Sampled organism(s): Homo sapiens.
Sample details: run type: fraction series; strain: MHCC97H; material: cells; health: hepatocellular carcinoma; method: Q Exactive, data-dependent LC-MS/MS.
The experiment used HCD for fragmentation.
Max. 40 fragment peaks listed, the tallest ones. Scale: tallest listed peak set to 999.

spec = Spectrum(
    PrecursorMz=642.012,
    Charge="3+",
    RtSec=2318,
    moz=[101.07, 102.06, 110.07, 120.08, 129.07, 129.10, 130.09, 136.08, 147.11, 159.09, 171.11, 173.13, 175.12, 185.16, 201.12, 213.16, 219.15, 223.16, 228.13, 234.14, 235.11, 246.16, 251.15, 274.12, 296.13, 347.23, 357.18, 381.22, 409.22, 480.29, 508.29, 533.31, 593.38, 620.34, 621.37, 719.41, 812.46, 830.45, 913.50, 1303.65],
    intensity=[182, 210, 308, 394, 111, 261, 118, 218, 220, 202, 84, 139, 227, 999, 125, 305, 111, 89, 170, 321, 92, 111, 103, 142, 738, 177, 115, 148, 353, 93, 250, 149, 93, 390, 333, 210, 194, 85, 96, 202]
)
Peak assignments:
a2: 185.16
int TGH: 296.13
y5: 620.34
int TGHI: 409.22
b6: 621.37
y2: 234.14
H immonium: 110.07
b2: 213.16
y1-H2O: 129.10
b5: 508.29
y1: 147.11
E immonium: 102.06
y6: 719.41
W immonium: 159.09
y11: 1303.65
Q immonium: 101.07
y3: 347.23
int QV: 228.13
y4: 533.31
int SW: 274.12
int VT-CO: 173.13
int VT: 201.12
y1-NH3: 130.09
int EQV: 357.18
int HI: 251.15
a6: 593.38
a5: 480.29
int HI-CO: 223.16
y7-NH3: 830.45
Candidate peptides:
- LVTGHIPTEEQVSWLSK (prob. 0.99)
Mods: none | Theoretical neutral mass: 1923.0102 Da | Cleavages seen: 9 of 16 | From protein: Citrate synthase, mitochondrial (CS, O75390) | Taxon: Homo sapiens | Measured neutral mass: 1923.014 Da